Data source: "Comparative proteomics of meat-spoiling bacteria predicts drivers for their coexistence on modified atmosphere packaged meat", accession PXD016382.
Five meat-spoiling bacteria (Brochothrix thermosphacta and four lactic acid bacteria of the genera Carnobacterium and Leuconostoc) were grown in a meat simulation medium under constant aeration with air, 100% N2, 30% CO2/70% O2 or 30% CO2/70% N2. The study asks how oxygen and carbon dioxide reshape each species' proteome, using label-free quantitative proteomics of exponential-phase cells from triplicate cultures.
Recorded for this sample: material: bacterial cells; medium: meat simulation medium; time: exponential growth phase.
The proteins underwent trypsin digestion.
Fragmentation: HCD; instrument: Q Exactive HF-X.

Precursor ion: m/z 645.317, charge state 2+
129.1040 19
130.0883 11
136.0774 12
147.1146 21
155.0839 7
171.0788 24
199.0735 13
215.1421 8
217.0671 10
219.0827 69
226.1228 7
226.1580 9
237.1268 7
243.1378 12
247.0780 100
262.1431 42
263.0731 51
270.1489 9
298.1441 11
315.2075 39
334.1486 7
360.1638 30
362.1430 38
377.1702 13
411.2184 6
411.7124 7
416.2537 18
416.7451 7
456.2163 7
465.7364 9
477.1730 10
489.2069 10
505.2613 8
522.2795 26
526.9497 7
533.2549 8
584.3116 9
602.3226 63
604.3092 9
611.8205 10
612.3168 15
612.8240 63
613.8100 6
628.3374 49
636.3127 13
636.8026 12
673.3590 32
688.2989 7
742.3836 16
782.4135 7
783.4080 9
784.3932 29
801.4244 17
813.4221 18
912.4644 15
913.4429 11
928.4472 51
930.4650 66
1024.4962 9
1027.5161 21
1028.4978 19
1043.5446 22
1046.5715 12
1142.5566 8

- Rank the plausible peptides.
  DMIEQAPKDDK
How sure: very high, 99%

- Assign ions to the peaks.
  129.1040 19 y1-H2O
130.0883 11 y1-NH3
136.0774 12 unassigned
147.1146 21 y1
155.0839 7 unassigned
171.0788 24 unassigned
199.0735 13 unassigned
215.1421 8 int IE-CO
217.0671 10 unassigned
219.0827 69 a2
226.1228 7 unassigned
226.1580 9 int PK
237.1268 7 unassigned
243.1378 12 int IE
247.0780 100 b2
262.1431 42 y2
263.0731 51 unassigned
270.1489 9 unassigned
298.1441 11 unassigned
315.2075 39 unassigned
334.1486 7 unassigned
360.1638 30 b3
362.1430 38 unassigned
377.1702 13 y3
411.2184 6 unassigned
411.7124 7 unassigned
416.2537 18 unassigned
416.7451 7 unassigned
456.2163 7 int PKDD
465.7364 9 y8^2
477.1730 10 unassigned
489.2069 10 b4
505.2613 8 unassigned
522.2795 26 y9^2
526.9497 7 unassigned
533.2549 8 unassigned
584.3116 9 y5-H2O
602.3226 63 y5
604.3092 9 unassigned
611.8205 10 unassigned
612.3168 15 unassigned
612.8240 63 unassigned
613.8100 6 unassigned
628.3374 49 unassigned
636.3127 13 precursor-H2O^2
636.8026 12 precursor-NH3^2
673.3590 32 y6
688.2989 7 b6
742.3836 16 unassigned
782.4135 7 unassigned
783.4080 9 y7-H2O
784.3932 29 y7-NH3
801.4244 17 y7
813.4221 18 unassigned
912.4644 15 unassigned
913.4429 11 unassigned
928.4472 51 unassigned
930.4650 66 y8
1024.4962 9 unassigned
1027.5161 21 unassigned
1028.4978 19 unassigned
1043.5446 22 y9
1046.5715 12 unassigned
1142.5566 8 unassigned
Probable second peptide in the scan: M[Oxidation]DVDANPDTPAK/2 at m/z 645.29, with 263.0731 is b2, 315.2075 is y3, 362.1430 is b3, 416.2537 is y4, 477.1730 is b4, 628.3374 is y6, 742.3836 is y7, 813.4221 is y8, 928.4472 is y9, 1027.5161 is y10